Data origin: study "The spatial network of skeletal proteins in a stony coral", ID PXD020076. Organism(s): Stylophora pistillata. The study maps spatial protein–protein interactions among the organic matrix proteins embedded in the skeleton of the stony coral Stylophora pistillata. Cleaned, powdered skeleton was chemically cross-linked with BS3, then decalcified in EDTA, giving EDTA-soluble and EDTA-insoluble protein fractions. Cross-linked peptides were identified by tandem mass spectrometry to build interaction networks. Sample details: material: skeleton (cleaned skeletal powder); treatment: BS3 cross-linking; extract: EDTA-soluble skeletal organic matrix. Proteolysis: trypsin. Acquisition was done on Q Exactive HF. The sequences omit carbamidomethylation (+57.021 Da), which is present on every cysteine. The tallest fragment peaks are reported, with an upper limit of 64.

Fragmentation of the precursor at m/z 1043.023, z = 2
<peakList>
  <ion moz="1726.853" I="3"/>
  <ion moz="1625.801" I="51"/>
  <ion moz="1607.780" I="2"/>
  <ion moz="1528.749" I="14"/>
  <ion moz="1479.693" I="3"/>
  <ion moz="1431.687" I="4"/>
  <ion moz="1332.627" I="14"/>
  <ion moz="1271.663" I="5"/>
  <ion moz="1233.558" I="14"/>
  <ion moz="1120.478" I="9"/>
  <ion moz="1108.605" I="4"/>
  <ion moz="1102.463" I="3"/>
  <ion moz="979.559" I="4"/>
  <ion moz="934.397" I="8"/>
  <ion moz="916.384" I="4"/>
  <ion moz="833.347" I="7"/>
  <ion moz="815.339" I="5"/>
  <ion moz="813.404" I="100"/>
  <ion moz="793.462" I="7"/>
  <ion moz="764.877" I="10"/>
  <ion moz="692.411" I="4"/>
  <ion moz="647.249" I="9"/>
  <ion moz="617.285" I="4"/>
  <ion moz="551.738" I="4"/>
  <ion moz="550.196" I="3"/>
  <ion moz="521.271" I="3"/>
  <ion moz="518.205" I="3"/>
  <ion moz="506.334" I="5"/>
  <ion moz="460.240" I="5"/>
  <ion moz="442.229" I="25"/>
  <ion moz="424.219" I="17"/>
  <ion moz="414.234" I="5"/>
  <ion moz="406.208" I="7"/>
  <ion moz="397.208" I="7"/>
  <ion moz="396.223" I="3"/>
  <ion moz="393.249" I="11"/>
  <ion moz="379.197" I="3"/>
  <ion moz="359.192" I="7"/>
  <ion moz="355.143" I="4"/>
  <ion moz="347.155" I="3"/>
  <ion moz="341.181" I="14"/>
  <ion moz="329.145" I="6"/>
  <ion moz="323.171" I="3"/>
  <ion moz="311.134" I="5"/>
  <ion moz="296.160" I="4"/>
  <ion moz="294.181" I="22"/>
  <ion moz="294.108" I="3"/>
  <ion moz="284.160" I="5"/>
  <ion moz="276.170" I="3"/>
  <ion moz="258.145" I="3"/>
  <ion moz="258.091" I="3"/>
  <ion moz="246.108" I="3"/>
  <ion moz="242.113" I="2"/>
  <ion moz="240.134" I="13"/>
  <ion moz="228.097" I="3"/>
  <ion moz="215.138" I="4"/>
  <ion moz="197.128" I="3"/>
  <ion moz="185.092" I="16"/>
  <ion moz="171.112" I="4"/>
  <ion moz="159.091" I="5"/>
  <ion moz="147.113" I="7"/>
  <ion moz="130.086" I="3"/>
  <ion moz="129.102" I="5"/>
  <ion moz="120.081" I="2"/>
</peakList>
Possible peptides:
#1 GSLTTPPCYESVTWIVFK (99%)
Modifications: only the fixed ones; Formula: C97H145N21O28S; Matched intensity: 70%; Measured neutral mass: 2084.031 Da; Residues the ladder does not order: G1-L3, S11-V12
Fragment annotation: [(813.404, "y13^2"), (1625.801, "y13"), (442.229, "b5-H2O"), (294.181, "y2"), (1528.749, "y12"), (341.181, "b4-H2O"), (240.134, "b3-H2O"), (393.249, "y3"), (764.877, "y12^2"), (647.249, "PPCYE internal"), (147.113, "y1"), (793.462, "y6"), (359.192, "b4"), (397.208, "TTPP internal"), (159.091, "immonium W"), (506.334, "y4"), (129.102, "y1-H2O"), (1271.663, "y10"), (460.240, "b5"), (979.559, "y8"), (296.160, "TPP internal"), (1431.687, "y11"), (692.411, "y5"), (355.143, "PPC internal"), (1108.605, "y9"), (215.138, "LT internal"), (1726.853, "y14"), (258.145, "b3"), (197.128, "LT-H2O internal"), (258.091, "PC internal"), (550.196, "PCYE internal"), (276.170, "y2-H2O"), (518.205, "PPCY internal"), (130.086, "y1-NH3"), (120.081, "immonium F"), (1607.780, "y13-H2O")]